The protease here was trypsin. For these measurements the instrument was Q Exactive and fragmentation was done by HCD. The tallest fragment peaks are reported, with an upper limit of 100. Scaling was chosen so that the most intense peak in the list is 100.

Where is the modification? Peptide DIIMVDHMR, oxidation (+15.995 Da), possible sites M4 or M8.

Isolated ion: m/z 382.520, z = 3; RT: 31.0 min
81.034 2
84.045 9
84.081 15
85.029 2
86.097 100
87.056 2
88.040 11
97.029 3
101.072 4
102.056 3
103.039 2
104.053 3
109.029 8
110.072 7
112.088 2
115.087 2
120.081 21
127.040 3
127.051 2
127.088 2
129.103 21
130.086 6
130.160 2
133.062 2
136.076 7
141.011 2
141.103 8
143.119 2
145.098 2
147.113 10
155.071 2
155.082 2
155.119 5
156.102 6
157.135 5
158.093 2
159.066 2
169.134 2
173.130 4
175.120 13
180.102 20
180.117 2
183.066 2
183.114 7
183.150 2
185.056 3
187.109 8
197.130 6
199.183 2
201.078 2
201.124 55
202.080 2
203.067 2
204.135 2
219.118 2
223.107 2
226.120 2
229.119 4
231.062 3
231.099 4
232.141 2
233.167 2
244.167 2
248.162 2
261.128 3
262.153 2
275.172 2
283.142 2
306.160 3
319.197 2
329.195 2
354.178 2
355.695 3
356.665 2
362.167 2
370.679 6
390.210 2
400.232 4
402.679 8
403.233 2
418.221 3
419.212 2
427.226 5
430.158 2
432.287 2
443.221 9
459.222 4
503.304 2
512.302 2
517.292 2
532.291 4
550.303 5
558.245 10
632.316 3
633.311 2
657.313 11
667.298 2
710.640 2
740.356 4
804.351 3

M4 accounts for y(3) at 443.221, y(4) at 558.245 and y(5) at 657.313, which M8 cannot do. Site assignment: M4 (DIIM(+15.99)VDHMR).

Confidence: 99%
Interpreted peaks:
  86.097 immonium L/I
  201.124 a(2)
  175.120 y(1)
  657.313 y(5)
  88.040 a(1)
  558.245 y(4)
  443.221 y(3)
  402.679 y(6)++
  110.072 immonium H
  370.679 y(6)-CH4SO++
  459.222 y(7)++
  740.356 y(6)-CH4SO
  229.119 b(2)
  306.160 y(2)
  104.053 immonium M
  261.128 int. IM(+15.99)
  804.351 y(6)
  158.093 y(1)-NH3
  112.088 immonium R-NH3